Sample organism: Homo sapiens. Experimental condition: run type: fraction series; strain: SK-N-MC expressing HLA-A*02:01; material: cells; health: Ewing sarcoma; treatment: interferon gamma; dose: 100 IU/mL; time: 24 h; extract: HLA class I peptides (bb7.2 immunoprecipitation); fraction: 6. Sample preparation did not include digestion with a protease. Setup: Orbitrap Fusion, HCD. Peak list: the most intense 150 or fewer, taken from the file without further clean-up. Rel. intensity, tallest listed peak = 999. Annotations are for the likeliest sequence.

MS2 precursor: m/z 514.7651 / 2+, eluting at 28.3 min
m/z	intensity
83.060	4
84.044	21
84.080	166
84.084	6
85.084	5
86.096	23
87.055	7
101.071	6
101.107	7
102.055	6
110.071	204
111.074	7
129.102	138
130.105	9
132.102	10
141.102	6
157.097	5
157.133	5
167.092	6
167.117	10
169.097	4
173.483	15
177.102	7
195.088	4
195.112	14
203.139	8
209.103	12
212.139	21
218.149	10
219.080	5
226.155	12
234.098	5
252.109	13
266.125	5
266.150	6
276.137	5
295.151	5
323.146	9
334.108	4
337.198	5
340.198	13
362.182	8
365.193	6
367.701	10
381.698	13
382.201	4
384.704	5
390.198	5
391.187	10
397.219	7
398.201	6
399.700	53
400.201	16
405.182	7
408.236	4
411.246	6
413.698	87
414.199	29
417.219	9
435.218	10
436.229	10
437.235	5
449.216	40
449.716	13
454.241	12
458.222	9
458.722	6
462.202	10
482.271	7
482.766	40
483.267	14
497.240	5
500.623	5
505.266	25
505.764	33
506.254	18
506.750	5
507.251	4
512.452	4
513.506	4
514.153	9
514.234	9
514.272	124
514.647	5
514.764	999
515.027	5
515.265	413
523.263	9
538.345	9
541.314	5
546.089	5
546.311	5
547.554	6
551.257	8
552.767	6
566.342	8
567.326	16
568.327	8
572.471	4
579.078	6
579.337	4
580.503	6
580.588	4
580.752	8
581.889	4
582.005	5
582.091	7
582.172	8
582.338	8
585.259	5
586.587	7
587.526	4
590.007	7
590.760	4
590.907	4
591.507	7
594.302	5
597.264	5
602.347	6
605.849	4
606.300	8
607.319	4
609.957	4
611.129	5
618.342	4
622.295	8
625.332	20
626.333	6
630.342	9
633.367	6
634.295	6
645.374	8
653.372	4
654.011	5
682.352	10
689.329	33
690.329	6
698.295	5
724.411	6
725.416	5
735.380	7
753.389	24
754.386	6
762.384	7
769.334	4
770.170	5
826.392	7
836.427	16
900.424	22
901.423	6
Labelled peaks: y1 +I = 132.102, y2 +A = 203.139, y3 +H = 340.198, y4 +G = 397.219, y5 +G = 454.241, y6 +I = 567.326, y7 +D = 682.352, y8 +A = 753.389, y9 +M[Oxidation] = 900.424, b2 +KM[Oxidation] = 276.137, b4 +AD = 462.202, b7 +IGG = 689.329, b8 +H = 826.392, b8^2+ = 413.698, b9^2+ +A = 449.216, y8-H2O = 735.380, y9-CH4SO = 836.427, b2-CH4SO = 212.139, b4-CH4SO = 398.201, b7-CH4SO = 625.332, b8-CH4SO = 762.384, b8-NH3^2+ = 405.182, a1 = 101.107, precursor-CH4SO^2+ = 482.766, precursor-NH3^2+ = 506.254, precursor^2+ = 514.764, int(GGH) = 252.109, int(GHA) = 266.125, int(GGHA) = 323.146, int(M[Oxidation]AD) = 334.108, int(IGGH) = 365.193, K-NH3 immonium = 84.080, L/I immonium = 86.096, H immonium = 110.071, K-NH3 immonium isotope = 85.084, H immonium isotope = 111.074, b8^2+ isotope = 414.199, b9^2+ isotope = 449.716, precursor-CH4SO^2+ isotope = 483.267, precursor^2+ isotope = 515.265, y6 isotope = 568.327, b7-CH4SO isotope = 626.333, b7 isotope = 690.329, y8 isotope = 754.386, y9 isotope = 901.423
Rank 1: KM[Oxidation]ADIGGHAI - 99%
Theoretical neutral mass: 1027.5121 Da; Precursor error: +3.5 ppm; Explained intensity: 70%; Cleavages seen: 9 of 9